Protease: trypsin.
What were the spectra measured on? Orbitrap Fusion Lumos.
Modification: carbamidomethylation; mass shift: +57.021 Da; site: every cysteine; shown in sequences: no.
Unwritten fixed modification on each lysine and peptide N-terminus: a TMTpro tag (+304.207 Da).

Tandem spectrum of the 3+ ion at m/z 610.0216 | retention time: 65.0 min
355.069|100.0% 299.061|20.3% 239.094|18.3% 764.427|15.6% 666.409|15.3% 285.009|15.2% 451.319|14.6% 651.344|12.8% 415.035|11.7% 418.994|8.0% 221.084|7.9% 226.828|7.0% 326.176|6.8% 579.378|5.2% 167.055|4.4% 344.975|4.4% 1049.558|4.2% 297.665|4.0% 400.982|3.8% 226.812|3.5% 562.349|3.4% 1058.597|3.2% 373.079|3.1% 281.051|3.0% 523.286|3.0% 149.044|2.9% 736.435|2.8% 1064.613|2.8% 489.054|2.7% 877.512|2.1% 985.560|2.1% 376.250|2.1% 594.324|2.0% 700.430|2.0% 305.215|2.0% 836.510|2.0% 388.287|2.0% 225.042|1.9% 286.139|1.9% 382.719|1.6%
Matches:
1. AM(+15.99)AGLIDGISQK | very strong
Elemental formula: C67[13C]14H140N16[15N]4O24S; Explained intensity: 28%; Precursor neutral mass: 1827.043 Da; Order not shown by the fragments: none
Fragment ions:
451.319,y1
579.378,y2
666.409,y3
836.510,y5
376.250,b1
523.286,b2
594.324,b3
651.344,b4
764.427,b5
877.512,b6
1049.558,b8
562.349,y2-NH3
700.430,b5-CH4SO
985.560,b8-CH4SO
736.435,a5
286.139,internal-IDG
305.215,cleaved tag